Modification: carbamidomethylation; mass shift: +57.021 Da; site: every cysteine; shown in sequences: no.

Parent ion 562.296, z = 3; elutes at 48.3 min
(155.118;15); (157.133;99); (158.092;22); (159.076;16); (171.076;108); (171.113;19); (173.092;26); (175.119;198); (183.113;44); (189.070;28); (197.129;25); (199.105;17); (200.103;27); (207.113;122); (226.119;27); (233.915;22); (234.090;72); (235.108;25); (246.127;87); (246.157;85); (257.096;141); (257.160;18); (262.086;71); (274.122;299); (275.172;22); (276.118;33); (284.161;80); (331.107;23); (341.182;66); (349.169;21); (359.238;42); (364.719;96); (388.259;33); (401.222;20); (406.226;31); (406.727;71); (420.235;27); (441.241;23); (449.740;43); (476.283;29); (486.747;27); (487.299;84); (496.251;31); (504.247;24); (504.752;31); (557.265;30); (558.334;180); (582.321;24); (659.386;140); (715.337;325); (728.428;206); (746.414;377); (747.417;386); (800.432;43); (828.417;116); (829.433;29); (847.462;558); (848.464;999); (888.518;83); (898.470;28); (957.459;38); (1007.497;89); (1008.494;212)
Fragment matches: y2 (275.172); y3 (388.259); y6 (728.428); y6^2+ (364.719); b5 (557.265); b7 (715.337); b8 (828.417); b9 (957.459); y2-H2O (257.160); y7-H2O^2+ (420.235); b7-H2O^2+ (349.169)
Peptide candidates:
1) VRDEGTGIEPDKLQK (90%)
Modified residues: none
Elemental formula: C71H121N21O26
Theoretical neutral mass: 1683.8792 Da
Explained intensity: 15%
Bond coverage: 6 of 14
From protein: histidine kinase (SPO2036, Q5LRT8)
Stretches of unproven order: V1-G5, T6-G7, P10-K12, Q14-K15
Looks chimeric with: ICTSTAQIAR/2 at m/z 560.79, with y1 (175.119); y2 (246.157); b2 (274.122); y3 (359.238); y4 (487.299); y5 (558.334); y6 (659.386); y7 (746.414); y8 (847.462); y9 (1007.497)

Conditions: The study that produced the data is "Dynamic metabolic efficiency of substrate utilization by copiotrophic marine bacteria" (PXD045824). The study's record names Alteromonas macleodii and Ruegeria pomeroyi DSS-3. Proteins were digested with trypsin. MS/MS acquired on Orbitrap Fusion.